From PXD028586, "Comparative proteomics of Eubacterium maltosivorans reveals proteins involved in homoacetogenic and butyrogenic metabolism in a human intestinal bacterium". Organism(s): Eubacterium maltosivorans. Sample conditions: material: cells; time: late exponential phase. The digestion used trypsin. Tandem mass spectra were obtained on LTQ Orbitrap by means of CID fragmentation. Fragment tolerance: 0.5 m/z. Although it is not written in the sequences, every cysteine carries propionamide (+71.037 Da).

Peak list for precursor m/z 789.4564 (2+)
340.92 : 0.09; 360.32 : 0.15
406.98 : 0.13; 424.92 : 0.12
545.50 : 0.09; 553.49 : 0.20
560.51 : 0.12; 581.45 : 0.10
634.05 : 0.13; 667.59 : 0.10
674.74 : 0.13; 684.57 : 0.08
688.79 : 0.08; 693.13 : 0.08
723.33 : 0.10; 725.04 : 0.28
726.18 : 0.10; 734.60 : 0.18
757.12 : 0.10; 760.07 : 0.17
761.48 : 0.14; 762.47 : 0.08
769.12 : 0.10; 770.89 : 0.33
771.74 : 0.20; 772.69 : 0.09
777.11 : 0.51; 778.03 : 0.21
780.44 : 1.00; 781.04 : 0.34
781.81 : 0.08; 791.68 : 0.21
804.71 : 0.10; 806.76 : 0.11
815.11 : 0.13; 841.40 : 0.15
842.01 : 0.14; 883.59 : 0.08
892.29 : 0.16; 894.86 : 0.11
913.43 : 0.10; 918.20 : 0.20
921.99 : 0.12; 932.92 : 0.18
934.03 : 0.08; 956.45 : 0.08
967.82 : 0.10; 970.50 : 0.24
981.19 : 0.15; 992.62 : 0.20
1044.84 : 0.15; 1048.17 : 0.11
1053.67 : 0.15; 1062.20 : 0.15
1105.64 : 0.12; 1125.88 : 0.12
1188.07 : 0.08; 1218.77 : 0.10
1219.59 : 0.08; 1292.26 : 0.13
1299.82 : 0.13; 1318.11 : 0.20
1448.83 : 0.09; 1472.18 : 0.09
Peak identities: 360.32 (y4), 1448.83 (y14), 725.04 (y14++), 992.62 (b9), 1105.64 (b10), 553.49 (b10++), 1218.77 (b11), 1299.82 (b12-H2O), 1219.59 (b11 isotope)
Peptide candidates:
  ERPQPGDVILLVGGK (confidence 99%)
Modified residues: none | Chemical formula: C70H120N20O21 | Monoisotopic mass: 1576.8937 Da | Bond coverage: 4 of 14 | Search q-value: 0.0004 | Organism: Eubacterium maltosivorans